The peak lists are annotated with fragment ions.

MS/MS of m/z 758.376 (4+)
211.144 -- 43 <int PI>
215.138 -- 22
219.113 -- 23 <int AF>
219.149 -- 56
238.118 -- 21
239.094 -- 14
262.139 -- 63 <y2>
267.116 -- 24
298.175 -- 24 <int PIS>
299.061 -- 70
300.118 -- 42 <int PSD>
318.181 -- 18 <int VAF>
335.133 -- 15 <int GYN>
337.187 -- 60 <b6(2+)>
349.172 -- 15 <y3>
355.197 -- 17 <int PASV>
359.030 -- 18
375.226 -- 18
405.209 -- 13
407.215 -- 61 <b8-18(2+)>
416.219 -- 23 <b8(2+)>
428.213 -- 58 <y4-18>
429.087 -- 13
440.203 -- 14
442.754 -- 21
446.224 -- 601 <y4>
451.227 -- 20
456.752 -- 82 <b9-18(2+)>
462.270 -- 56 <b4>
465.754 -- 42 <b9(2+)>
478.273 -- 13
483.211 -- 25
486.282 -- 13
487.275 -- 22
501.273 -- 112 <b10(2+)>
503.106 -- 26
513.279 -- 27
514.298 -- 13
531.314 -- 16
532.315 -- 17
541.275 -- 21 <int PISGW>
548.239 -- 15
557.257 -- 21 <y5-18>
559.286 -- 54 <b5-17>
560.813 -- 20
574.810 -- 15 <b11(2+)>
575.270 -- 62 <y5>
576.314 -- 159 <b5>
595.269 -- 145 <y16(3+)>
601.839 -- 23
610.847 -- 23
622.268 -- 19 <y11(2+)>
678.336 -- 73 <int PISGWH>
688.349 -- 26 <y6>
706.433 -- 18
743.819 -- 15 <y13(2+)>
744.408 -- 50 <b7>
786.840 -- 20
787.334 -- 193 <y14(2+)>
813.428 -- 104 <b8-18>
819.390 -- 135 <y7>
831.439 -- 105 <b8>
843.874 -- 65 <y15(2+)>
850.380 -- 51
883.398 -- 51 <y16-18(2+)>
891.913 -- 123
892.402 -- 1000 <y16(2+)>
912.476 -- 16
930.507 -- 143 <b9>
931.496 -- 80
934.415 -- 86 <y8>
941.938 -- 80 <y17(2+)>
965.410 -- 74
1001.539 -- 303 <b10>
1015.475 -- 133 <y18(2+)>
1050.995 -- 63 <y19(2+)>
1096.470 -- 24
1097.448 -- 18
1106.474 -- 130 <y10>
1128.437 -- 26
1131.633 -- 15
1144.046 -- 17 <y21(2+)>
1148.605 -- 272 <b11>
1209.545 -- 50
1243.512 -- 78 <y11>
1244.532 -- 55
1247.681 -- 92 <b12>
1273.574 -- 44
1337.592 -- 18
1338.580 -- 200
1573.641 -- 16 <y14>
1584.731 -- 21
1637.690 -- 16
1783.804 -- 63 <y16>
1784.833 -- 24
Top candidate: KIGYNPASVAFVPISGWHGDN(deam)MLEPSDK (confidence 0.99)
PTMs: deamidation on N21; Chemical formula: C137H204N34O42S; Bonds covered: 21 of 27; Neutral mass: 3029.475 Da; Residues whose order the peaks leave open: K1-Y4, G16-W17, G19-D20, D27-K28

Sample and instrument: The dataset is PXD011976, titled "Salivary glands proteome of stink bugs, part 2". In terms of species, the sample is from Nezara viridula. Experimental condition: material: salivary glands; sex and stage: mature female; extract: soluble protein extract, trypsin digest. Proteolysis was carried out with trypsin. The spectra were recorded on Q Exactive Plus.